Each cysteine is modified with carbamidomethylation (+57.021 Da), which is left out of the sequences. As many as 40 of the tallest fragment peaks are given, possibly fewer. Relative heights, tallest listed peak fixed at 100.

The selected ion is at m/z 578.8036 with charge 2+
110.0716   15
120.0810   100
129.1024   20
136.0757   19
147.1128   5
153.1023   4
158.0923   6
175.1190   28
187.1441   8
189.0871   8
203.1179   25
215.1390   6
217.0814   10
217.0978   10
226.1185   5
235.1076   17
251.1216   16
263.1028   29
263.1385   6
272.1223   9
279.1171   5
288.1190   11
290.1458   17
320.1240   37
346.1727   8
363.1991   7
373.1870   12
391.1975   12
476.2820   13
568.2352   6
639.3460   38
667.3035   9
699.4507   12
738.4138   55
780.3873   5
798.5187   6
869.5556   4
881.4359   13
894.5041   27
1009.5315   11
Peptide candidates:
#1 FDGVVYLTSR, 99%
Chemical formula: C53H81N13O16 | Monoisotopic mass: 1155.5924 Da | Explained intensity: 66% | Neutral mass: 1155.593 Da | Order not shown by the fragments: T8-S9
Fragment annotation:
120.08 F immonium
136.08 Y immonium
158.09 y1-17
175.12 y1
187.14 internal LT-28
189.09 internal TS
215.14 internal LT
235.11 a2
263.10 b2
263.14 internal VY
272.12 internal DGV
320.12 b3
346.17 y3-17
363.20 y3
476.28 y4
639.35 y5
738.41 y6
894.50 y8
1009.53 y9

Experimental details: Species in the dataset: Spodoptera frugiperda and Trichoplusia ni. Sample conditions: strain: Sf21; material: cells; extract: tryptic peptides, high pH reversed-phase prefractionated; method: MaxQuant Andromeda peak list, HCD FTMS. Peptides were generated by digestion with trypsin. Processing: isotope clusters collapsed and converted to charge 1; other peaks left as measured.